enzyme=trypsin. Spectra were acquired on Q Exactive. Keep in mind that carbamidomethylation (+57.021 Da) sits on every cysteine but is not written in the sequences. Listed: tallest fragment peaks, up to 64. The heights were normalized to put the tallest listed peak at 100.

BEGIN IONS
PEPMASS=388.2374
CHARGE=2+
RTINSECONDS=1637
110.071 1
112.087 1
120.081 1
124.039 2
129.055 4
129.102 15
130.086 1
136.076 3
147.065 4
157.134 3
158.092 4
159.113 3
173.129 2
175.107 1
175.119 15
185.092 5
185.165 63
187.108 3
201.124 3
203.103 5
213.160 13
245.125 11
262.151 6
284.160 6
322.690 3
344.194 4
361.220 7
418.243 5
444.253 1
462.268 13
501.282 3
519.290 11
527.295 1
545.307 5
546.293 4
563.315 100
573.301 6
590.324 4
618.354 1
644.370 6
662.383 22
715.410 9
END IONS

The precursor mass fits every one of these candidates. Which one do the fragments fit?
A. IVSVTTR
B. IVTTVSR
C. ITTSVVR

B
Matched b and y fragment ions: 4 for A, 7 for B and 2 for C.

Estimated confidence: confident
Assigned peaks: immonium R-NH3 112.087, y1-NH3+ 158.092, int VS-CO 159.113, int VT-CO 173.129, int TT-CO 175.107, y1+ 175.119, int TT-H2O 185.092, a2+ 185.165, int VS 187.108, int VT 201.124, int TT 203.103, b2+ 213.160, y2-NH3+ 245.125, y2+ 262.151, y6-H2O++ 322.690, y3-NH3+ 344.194, y3+ 361.220, y4-H2O+ 444.253, y4+ 462.268, y5-H2O+ 545.307, y5-NH3+ 546.293, y5+ 563.315, y6-H2O+ 644.370, y6+ 662.383
Probable second peptide in the scan: LGM[Oxidation]KPVTGVSR, charge 3, m/z 387.55; its peaks: y4+ 418.243, y5+ 519.290, y6+ 618.354, y7+ 715.410